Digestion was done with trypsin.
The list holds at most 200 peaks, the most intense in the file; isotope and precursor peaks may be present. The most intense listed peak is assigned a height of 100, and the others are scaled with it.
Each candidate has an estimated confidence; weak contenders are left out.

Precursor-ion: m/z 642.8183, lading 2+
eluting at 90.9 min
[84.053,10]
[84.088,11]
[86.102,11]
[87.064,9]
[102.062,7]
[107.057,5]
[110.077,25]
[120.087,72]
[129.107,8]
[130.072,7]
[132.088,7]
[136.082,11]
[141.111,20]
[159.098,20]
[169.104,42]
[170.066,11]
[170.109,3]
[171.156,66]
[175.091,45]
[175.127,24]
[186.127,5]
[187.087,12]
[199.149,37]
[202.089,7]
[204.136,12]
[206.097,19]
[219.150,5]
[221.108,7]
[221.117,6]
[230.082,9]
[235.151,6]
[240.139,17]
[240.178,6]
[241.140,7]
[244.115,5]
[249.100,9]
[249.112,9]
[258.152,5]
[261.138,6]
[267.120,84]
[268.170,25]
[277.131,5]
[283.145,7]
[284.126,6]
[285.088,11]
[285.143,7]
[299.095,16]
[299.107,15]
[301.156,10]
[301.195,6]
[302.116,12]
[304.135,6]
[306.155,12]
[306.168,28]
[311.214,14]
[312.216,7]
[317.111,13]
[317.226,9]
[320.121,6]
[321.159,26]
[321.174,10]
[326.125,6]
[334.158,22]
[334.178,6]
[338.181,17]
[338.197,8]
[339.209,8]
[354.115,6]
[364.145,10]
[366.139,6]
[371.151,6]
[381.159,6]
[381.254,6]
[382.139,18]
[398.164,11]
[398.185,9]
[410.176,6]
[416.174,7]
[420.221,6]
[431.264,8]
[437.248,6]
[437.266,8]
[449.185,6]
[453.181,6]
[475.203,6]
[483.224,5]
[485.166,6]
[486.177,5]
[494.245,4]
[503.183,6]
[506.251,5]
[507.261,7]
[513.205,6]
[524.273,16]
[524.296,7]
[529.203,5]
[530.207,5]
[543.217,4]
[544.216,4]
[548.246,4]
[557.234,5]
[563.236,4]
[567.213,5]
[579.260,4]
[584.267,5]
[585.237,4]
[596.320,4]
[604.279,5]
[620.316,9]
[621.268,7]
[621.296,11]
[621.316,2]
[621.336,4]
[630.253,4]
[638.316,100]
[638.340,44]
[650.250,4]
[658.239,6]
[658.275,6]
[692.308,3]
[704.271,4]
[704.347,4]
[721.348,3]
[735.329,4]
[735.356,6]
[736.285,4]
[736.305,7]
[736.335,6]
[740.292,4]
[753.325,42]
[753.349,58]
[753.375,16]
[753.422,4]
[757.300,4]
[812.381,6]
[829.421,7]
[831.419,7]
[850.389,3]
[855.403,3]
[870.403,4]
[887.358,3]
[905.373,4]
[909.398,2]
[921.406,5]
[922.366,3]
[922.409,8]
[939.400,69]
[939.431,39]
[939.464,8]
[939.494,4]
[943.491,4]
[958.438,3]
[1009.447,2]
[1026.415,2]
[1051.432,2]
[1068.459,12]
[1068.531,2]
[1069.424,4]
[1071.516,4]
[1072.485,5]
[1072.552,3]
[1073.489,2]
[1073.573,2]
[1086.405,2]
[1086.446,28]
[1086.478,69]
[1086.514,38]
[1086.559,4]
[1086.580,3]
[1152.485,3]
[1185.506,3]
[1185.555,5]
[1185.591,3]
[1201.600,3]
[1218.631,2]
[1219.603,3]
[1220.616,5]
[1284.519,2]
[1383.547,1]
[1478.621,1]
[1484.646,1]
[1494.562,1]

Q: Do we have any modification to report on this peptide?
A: None to report.

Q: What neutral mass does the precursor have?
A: The value is 1283.622 Da, the product of (m/z − 1.00728) and 2.

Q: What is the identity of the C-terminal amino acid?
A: Arginine, R.

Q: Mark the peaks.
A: b2 (199.15); DNS-18 internal (299.10); DNS internal (317.11); y2-17 (321.16); y2 (338.18); DNSV internal (416.17); y3-17 (420.22); y3 (437.25); FWD internal (449.19); WDNS internal (503.18); y4-18 (506.25); y4-17 (507.26); y4 (524.27); VFWD internal (548.25); y9-18^2 (584.27); y5-18 (620.32); y5-17 (621.30); y5-18 iso1 (621.32); y5 (638.32); y6-18 (735.36); y6-17 (736.34); y6 (753.35); y7-18 (921.41); y7-17 (922.41); y7 (939.43); y8-18 (1068.46); y8 (1086.51); y9 (1185.56)

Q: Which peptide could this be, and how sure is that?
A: VVFWDNSVYR
How sure: 99%

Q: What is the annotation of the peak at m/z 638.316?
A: m/z 638.316: y5, the last 5 residues (NSVYR), charge 1+.

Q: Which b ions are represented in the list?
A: b2.

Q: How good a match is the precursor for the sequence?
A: -6.1 ppm, based on a calculated m/z of 642.8222.

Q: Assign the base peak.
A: The peak at m/z 638.316 is assigned to y5, which represents the last 5 residues (NSVYR), charge 1+.